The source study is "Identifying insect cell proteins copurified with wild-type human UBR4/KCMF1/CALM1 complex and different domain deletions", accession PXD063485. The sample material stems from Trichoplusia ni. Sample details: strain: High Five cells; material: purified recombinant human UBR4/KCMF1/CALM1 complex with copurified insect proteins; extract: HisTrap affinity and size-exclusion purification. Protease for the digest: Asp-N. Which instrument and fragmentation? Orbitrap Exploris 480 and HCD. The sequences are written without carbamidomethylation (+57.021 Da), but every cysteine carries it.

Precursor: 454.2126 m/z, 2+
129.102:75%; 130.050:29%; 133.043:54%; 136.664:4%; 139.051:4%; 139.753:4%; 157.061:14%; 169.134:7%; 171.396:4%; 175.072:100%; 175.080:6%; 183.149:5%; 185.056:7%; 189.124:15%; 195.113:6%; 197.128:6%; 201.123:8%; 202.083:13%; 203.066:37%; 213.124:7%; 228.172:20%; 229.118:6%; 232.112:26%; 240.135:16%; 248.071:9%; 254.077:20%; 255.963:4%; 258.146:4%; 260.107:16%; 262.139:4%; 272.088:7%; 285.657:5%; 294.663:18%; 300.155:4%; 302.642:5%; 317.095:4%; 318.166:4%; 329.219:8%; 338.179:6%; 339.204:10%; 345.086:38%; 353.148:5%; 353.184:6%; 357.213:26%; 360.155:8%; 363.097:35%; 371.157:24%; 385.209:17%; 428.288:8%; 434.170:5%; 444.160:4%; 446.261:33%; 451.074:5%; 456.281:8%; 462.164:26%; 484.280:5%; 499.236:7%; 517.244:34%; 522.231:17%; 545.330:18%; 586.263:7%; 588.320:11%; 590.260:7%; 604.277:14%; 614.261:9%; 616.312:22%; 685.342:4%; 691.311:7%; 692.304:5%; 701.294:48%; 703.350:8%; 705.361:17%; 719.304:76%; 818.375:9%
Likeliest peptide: DSCVKEVA
Confidence: near certain, 99%
Modified residues: only the fixed ones
Molecular formula: C36H62N10O15S
Monoisotopic mass: 906.4117 Da
Precursor mass error: -1.1 ppm
Bonds covered: 6 of 7
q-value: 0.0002
From protein: Xaa-Pro aminopeptidase 3 (LOC113494580, A0A7E5VKQ5)
Neutral mass: 906.411 Da
Stretches of unproven order: D1-S2
Peak assignments: 133.043 = Imm-C(cam), 175.072 = a2, 185.056 = b2-H2O, 189.124 = y2, 201.123 = internal EV-CO, 203.066 = b2, 228.172 = internal VK, 229.118 = internal EV, 232.112 = internal CV-CO, 240.135 = internal KE-H2O, 248.071 = internal SC, 258.146 = internal KE, 260.107 = internal CV, 300.155 = y3-H2O, 318.166 = y3, 339.204 = internal VKE-H2O, 345.086 = b3-H2O, 353.184 = y6^2, 357.213 = internal VKE, 360.155 = b6^2, 363.097 = b3, 434.170 = a4, 446.261 = y4, 456.281 = internal VKEV, 462.164 = b4, 517.244 = internal CVKE, 545.330 = y5, 590.260 = b5, 691.311 = a6, 701.294 = b6-H2O, 705.361 = y6, 719.304 = b6, 818.375 = b7